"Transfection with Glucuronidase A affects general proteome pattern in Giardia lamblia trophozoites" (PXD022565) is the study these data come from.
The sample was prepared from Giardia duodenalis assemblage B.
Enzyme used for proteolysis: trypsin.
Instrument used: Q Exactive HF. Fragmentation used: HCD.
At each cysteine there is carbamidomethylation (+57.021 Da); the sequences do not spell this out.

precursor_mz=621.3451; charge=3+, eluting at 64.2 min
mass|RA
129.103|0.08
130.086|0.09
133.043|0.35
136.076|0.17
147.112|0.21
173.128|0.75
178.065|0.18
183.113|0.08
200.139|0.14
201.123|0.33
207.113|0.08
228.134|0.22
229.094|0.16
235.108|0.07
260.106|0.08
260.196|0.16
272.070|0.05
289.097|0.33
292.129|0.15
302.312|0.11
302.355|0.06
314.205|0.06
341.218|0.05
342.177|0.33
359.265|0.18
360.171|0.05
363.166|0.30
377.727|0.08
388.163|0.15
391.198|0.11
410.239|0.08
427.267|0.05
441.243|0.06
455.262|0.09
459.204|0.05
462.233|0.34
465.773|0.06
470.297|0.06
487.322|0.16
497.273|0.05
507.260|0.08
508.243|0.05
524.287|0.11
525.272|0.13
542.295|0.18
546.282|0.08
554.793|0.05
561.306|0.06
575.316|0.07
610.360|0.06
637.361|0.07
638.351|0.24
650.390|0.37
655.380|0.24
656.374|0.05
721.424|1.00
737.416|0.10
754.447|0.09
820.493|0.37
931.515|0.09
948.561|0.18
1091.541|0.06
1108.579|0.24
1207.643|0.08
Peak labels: 129.103 is y1-H2O; 130.086 is y1-NH3; 133.043 is immonium C(cam); 136.076 is immonium Y; 147.112 is y1; 173.128 is a2; 183.113 is b2-H2O; 200.139 is int. LN-CO; 201.123 is b2; 207.113 is int. AY-CO; 228.134 is int. LN; 229.094 is int. NN; 235.108 is int. AY; 260.106 is int. VC; 260.196 is y2; 289.097 is int. CQ; 292.129 is int. YQ; 314.205 is b3; 341.218 is int. LLN; 342.177 is int. LNN; 359.265 is y3; 363.166 is int. AYQ; 388.163 is int. VCQ; 391.198 is int. YQV; 410.239 is b4-H2O; 441.243 is int. NNIV; 455.262 is int. LLNN; 459.204 is int. CQVA; 462.233 is int. QVAY; 470.297 is y4-NH3; 487.322 is y4; 524.287 is b5-H2O; 525.272 is b5-NH3; 542.295 is b5; 546.282 is y9-NH3++; 554.793 is y9++; 637.361 is b6-H2O; 638.351 is b6-NH3; 650.390 is y5; 655.380 is b6; 721.424 is y6; 737.416 is b7-NH3; 754.447 is b7; 820.493 is y7; 931.515 is y8-NH3; 948.561 is y8; 1091.541 is y9-NH3; 1108.579 is y9; 1207.643 is y10
Candidate peptides:
#1 SLLNNIVCQVAYQVIK [99%]
Modifications: only the fixed ones
Monoisotopic mass: 1861.0132 Da
Precursor mass error: +0.2 ppm
Matched intensity: 90%
Cleavages seen: 13 of 15
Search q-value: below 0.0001
Observed mass: 1861.013 Da